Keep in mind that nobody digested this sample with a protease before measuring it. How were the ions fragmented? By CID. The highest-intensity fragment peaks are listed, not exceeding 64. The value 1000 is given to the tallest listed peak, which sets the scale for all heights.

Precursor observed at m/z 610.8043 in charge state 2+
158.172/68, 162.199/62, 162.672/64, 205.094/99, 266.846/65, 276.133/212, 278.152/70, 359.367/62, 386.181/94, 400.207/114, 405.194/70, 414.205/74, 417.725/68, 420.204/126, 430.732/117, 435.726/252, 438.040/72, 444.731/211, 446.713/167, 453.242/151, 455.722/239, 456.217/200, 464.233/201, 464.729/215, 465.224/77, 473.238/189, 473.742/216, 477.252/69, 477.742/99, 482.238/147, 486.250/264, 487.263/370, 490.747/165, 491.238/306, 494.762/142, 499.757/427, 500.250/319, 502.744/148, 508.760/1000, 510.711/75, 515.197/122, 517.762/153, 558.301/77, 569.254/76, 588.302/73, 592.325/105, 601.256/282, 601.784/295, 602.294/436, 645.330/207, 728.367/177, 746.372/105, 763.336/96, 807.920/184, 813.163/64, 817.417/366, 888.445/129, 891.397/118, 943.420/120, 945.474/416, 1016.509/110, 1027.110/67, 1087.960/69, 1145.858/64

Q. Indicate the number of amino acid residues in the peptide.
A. A total of 11 residues.

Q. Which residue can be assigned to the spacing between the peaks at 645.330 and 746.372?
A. The gap comes to 101.042. The residue that fits is threonine (T), residue mass 101.048.

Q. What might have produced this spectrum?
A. RSKDSATAQAW [99%]

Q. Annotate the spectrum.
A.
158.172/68 [n/a], 162.199/62 [n/a], 162.672/64 [n/a], 205.094/99 [y1], 266.846/65 [n/a], 276.133/212 [y2], 278.152/70 [n/a], 359.367/62 [n/a], 386.181/94 [y3-H2O], 400.207/114 [b8-H2O^2+], 405.194/70 [n/a], 414.205/74 [n/a], 417.725/68 [n/a], 420.204/126 [n/a], 430.732/117 [n/a], 435.726/252 [n/a], 438.040/72 [n/a], 444.731/211 [n/a], 446.713/167 [n/a], 453.242/151 [n/a], 455.722/239 [n/a], 456.217/200 [n/a], 464.233/201 [b9-H2O^2+], 464.729/215 [b9-NH3^2+], 465.224/77 [n/a], 473.238/189 [b9^2+], 473.742/216 [b9^2+ iso1], 477.252/69 [n/a], 477.742/99 [n/a], 482.238/147 [n/a], 486.250/264 [n/a], 487.263/370 [b4], 490.747/165 [n/a], 491.238/306 [n/a], 494.762/142 [n/a], 499.757/427 [b10-H2O^2+], 500.250/319 [b10-NH3^2+], 502.744/148 [n/a], 508.760/1000 [b10^2+], 510.711/75 [n/a], 515.197/122 [n/a], 517.762/153 [n/a], 558.301/77 [n/a], 569.254/76 [n/a], 588.302/73 [n/a], 592.325/105 [n/a], 601.256/282 [n/a], 601.784/295 [n/a], 602.294/436 [parent-NH3^2+], 645.330/207 [b6], 728.367/177 [b7-H2O], 746.372/105 [b7], 763.336/96 [n/a], 807.920/184 [n/a], 813.163/64 [n/a], 817.417/366 [b8], 888.445/129 [n/a], 891.397/118 [n/a], 943.420/120 [n/a], 945.474/416 [b9], 1016.509/110 [b10], 1027.110/67 [n/a], 1087.960/69 [n/a], 1145.858/64 [n/a]

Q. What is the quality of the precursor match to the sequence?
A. Since the calculated m/z is 610.8046, the error works out to -0.4 ppm.

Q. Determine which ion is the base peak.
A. The m/z 508.760 peak is b10^2+, meaning the first 10 residues (RSKDSATAQA), charge 2+.

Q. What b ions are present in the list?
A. b4, b6, b7, b8, b9 and b10.

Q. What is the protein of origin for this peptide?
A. Beta-1-syntrophin (SNTB1, Q13884), residues 279 to 289.